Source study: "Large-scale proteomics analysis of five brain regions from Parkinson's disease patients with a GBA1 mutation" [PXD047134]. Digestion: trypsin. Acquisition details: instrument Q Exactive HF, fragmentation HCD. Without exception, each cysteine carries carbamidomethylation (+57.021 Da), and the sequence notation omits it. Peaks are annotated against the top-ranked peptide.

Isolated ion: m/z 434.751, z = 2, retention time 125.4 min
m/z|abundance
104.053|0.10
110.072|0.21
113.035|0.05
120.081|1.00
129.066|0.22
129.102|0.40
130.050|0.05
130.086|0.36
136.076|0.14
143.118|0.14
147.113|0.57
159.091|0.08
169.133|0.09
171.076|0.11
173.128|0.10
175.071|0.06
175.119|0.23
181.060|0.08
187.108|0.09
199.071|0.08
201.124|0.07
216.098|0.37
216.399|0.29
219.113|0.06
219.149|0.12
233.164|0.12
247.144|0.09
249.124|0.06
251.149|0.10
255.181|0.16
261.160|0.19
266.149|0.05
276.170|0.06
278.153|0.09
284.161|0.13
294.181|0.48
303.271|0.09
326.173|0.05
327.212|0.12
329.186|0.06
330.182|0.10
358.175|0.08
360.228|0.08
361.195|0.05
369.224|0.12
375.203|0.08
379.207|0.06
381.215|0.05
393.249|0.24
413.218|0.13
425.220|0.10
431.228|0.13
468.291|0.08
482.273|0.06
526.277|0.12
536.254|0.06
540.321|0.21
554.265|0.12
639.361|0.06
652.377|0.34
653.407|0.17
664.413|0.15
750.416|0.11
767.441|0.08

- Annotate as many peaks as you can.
  147.113 y1 +K, 294.181 y2 +F, 393.249 y3 +V, 540.321 y4 +F, 653.407 y5 +L, 767.441 y6 +N, 216.098 b2 +TN, 329.186 b3 +L, 129.102 y1-18, 130.086 y1-17, 276.170 y2-18, 750.416 y6-17, 199.071 b2-17, 360.228 LFV internal, 375.203 NLF internal, 120.081 immonium F

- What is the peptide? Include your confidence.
  TNLFVFK - 0.90; else TNIFVFK - 0.05

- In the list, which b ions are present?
  b2 and b3.

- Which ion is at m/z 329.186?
  That peak, m/z 329.186, is b3: the first 3 residues (TNL), charge 1+.